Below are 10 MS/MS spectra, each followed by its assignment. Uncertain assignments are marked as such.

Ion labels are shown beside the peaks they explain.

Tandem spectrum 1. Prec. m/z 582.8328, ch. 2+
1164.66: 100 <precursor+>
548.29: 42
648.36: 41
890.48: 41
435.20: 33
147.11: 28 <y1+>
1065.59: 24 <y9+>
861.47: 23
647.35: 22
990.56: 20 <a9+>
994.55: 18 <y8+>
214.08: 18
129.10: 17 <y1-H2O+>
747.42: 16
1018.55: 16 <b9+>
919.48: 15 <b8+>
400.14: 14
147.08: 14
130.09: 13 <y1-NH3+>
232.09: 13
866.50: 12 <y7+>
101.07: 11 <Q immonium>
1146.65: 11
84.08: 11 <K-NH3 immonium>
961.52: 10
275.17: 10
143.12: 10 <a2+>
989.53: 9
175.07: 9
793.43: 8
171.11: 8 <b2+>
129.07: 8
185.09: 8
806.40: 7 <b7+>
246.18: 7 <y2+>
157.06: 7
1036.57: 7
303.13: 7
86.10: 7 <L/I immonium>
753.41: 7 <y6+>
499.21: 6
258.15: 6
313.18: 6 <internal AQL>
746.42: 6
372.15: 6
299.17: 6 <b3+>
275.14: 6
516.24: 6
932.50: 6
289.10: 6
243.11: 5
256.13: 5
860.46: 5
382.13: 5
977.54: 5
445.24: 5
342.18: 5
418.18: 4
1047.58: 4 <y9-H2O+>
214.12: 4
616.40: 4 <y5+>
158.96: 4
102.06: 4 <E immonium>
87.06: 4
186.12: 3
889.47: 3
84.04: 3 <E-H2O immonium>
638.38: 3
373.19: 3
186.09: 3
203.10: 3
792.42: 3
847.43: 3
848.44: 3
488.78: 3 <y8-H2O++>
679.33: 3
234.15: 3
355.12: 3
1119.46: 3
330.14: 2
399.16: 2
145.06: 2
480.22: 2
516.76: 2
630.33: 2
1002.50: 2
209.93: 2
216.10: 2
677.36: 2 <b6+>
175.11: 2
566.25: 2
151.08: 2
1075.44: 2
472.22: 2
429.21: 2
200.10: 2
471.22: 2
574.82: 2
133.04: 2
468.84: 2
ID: VAQLDKEIVK with a sodium ion in place of a proton (+21.982 Da); the site is not settled
Certainty: high, 90%
Protein's organism: Nitrososphaera viennensis

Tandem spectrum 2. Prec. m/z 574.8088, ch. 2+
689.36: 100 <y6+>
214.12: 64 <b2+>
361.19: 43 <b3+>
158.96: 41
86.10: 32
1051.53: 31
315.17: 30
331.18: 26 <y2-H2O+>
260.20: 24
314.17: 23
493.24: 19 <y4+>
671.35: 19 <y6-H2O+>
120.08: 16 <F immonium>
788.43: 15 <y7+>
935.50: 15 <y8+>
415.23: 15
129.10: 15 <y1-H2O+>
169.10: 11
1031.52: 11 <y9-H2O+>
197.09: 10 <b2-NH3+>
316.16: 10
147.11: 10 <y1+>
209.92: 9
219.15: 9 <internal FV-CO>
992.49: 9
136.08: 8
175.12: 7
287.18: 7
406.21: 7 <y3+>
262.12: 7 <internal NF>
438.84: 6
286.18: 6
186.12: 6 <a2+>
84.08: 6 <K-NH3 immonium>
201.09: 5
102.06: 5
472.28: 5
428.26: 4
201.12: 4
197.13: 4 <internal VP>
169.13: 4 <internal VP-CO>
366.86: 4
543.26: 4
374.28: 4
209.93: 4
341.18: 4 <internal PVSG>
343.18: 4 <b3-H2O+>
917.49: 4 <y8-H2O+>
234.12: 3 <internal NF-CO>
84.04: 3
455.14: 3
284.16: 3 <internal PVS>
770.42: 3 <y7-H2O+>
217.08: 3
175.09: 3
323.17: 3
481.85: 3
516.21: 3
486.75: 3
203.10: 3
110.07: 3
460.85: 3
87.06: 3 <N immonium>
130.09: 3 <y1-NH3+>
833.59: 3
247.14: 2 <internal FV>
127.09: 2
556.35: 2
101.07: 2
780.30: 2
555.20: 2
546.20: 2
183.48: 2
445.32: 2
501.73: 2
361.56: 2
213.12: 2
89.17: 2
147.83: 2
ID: VNFVPVSGW[Oxidation]K
Certainty: moderate, 70%

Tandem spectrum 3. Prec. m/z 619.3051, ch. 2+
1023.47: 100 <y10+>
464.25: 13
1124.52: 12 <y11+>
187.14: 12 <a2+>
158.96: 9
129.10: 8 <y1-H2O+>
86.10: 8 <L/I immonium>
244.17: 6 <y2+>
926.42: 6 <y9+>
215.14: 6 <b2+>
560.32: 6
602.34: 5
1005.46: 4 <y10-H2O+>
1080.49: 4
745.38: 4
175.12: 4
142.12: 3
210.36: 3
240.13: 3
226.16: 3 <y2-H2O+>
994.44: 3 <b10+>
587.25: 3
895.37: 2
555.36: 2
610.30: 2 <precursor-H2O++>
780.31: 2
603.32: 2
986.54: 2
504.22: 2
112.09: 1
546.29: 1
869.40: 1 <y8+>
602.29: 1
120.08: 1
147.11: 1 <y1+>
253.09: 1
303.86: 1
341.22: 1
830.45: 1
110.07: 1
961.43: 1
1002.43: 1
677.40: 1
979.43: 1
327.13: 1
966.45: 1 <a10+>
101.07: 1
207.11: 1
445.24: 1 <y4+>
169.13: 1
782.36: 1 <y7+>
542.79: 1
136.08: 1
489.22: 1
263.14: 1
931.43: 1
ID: ITPGSSVESNPK with a sodium ion in place of a proton (+21.982 Da) (unlocalised)
Certainty: high, 90%
Protein's organism: Nitrososphaera viennensis

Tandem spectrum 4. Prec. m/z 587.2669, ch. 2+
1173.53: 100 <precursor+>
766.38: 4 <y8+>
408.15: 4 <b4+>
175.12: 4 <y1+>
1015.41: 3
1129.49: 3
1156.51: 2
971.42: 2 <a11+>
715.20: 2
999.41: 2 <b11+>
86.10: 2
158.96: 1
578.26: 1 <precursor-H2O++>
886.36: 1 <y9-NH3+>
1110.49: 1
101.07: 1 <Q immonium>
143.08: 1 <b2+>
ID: AAQDGSAAGTFR with a sodium ion in place of a proton (+21.982 Da); the site is not settled
Certainty: low, 40%

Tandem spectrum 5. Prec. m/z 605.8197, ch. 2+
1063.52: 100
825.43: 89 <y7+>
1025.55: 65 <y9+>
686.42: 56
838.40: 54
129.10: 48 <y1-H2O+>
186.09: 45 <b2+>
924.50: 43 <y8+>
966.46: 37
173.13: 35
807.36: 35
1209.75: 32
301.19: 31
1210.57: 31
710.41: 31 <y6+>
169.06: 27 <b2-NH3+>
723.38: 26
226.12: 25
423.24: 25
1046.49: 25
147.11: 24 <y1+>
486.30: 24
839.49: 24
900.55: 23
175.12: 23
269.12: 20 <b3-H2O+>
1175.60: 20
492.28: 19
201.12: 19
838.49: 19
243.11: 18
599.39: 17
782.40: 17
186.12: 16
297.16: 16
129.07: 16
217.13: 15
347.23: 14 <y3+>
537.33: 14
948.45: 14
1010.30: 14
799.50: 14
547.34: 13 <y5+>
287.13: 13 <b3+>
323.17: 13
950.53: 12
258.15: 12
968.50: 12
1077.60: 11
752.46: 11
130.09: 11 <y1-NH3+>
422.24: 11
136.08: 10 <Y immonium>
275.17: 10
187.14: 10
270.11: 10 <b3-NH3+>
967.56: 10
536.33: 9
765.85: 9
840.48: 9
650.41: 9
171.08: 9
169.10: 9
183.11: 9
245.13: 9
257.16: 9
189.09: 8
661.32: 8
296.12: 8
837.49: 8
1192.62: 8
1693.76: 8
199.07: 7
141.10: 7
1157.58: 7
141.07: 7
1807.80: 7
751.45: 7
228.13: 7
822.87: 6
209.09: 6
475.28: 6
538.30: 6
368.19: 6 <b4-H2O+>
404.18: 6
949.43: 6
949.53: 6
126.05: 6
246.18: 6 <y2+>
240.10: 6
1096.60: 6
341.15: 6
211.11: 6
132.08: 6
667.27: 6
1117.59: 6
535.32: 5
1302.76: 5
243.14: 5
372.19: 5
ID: GQTVDYSITVK
Certainty: very high, 99%
Precursor mass error: +0.6 ppm | Cleavages seen: 8 of 10 | Protein's organism: Nitrososphaera viennensis

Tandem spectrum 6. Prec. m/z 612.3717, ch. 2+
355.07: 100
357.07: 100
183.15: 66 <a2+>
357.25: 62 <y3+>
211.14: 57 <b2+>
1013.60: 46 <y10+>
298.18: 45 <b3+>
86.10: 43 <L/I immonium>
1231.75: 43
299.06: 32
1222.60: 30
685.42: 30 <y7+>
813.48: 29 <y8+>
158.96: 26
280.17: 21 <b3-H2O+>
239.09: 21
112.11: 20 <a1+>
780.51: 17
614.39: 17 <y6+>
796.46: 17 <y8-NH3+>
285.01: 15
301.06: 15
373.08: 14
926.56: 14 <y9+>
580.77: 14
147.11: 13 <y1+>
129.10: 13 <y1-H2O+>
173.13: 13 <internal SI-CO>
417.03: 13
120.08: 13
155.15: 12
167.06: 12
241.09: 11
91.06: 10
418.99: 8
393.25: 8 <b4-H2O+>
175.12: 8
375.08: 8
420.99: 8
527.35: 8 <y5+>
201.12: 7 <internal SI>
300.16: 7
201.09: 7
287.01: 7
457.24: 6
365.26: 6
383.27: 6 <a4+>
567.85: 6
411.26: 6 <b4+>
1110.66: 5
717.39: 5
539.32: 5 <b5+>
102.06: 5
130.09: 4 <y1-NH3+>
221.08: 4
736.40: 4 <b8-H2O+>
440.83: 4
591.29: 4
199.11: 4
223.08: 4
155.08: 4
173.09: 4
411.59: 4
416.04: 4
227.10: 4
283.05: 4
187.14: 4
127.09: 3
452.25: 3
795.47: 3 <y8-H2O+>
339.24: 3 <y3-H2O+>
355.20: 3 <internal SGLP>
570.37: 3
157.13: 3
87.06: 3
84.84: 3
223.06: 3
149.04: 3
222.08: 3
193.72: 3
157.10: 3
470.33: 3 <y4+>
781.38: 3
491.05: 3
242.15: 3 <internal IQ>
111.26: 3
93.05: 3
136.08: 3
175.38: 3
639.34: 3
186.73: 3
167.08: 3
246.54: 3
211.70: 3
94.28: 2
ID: [Delta:H(2)C(2)]-IASIQASGLPLK
Certainty: moderate, 75%

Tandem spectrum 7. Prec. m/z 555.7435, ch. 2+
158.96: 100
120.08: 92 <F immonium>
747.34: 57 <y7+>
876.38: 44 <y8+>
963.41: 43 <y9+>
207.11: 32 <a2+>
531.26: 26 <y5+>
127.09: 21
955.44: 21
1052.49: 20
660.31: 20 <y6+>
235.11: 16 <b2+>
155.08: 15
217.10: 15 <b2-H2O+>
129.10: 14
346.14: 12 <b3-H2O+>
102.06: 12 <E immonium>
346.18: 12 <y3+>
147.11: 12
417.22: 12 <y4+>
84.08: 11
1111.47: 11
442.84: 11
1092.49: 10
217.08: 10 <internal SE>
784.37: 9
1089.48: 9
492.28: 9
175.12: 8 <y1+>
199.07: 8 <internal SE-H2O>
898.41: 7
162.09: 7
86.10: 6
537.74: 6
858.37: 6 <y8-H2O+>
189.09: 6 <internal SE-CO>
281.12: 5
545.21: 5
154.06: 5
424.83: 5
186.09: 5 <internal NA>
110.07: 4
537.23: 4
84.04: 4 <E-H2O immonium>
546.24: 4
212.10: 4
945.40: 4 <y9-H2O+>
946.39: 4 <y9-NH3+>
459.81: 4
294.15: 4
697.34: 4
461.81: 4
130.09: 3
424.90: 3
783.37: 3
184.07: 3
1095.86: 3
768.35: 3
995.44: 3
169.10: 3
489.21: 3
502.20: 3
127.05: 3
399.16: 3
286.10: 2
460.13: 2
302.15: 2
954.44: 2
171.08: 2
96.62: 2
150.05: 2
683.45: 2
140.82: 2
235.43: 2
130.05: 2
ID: FSESENAGNR
Certainty: very high, 99%
Precursor mass error: -1.2 ppm | Cleavages seen: 8 of 9 | Protein's organism: Nitrososphaera viennensis

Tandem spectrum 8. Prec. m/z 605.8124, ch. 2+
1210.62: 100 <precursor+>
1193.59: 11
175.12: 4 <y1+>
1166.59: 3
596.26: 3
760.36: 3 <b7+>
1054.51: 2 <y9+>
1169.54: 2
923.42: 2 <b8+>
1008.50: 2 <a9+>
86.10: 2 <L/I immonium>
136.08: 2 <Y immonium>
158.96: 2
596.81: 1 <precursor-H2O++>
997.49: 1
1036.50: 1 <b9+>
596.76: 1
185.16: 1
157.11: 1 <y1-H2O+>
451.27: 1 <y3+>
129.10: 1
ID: RTTSGQEYIR
Certainty: high, 90%
Precursor mass error: +0.0 ppm | Cleavages seen: 4 of 9 | Protein's organism: Nitrososphaera viennensis

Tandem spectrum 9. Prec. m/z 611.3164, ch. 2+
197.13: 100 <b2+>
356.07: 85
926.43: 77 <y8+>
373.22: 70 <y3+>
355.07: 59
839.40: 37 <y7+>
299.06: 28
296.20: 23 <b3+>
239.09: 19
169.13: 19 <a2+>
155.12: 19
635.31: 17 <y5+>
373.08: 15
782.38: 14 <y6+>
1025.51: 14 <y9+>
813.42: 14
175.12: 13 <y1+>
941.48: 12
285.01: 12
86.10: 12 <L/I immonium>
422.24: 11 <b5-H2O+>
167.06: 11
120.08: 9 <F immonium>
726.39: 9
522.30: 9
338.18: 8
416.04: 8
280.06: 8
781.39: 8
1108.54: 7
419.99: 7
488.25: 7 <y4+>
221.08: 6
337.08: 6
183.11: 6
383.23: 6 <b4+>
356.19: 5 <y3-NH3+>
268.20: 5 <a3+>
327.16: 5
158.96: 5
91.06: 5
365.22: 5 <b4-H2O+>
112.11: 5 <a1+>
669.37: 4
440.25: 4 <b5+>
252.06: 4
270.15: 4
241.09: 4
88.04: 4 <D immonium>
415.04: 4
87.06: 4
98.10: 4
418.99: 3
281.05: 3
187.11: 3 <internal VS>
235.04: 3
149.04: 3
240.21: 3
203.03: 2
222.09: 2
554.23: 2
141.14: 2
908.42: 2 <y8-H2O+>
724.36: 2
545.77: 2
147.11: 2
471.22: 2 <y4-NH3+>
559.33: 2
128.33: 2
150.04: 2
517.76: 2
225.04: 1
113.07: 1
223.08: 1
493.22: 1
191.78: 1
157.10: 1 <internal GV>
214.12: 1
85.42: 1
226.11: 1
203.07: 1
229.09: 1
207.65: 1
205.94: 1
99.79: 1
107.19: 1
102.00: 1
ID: [Delta:H(2)C(2)]-LGVSGFFDPTR
Certainty: moderate, 75%

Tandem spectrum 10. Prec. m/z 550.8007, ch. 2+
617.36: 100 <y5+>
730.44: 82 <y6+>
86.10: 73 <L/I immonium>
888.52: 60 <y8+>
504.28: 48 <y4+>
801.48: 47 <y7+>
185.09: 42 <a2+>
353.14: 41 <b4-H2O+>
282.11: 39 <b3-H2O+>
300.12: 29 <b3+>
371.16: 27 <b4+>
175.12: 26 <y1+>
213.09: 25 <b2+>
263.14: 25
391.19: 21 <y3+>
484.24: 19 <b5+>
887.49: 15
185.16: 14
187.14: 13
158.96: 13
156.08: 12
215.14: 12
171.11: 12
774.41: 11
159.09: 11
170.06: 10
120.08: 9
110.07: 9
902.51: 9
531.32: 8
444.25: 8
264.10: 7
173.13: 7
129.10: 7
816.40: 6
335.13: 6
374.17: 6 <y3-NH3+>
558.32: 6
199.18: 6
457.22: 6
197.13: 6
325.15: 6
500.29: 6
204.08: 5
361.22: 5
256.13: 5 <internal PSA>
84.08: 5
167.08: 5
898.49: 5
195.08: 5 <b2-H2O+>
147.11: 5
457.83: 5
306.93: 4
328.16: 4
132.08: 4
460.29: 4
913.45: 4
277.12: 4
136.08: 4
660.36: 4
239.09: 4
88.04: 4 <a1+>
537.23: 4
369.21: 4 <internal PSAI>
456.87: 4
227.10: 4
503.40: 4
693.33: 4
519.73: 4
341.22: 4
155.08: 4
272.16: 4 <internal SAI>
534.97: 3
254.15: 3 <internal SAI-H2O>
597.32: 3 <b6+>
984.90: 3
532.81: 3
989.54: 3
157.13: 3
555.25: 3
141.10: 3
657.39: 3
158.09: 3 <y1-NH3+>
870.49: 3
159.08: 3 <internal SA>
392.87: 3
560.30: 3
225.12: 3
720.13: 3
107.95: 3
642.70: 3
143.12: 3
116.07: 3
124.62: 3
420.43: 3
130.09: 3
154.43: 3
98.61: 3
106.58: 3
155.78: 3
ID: DPSAIILSER
Certainty: very high, 99%
Precursor mass error: -0.4 ppm | Cleavages seen: 7 of 9 | Protein's organism: Nitrososphaera viennensis

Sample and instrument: Source species: Nitrososphaera viennensis EN76. The protease here was trypsin. For these measurements the instrument was Q Exactive HF. These are deconvoluted peaks, so an ion of higher charge, the precursor included, can appear at its 1+ m/z.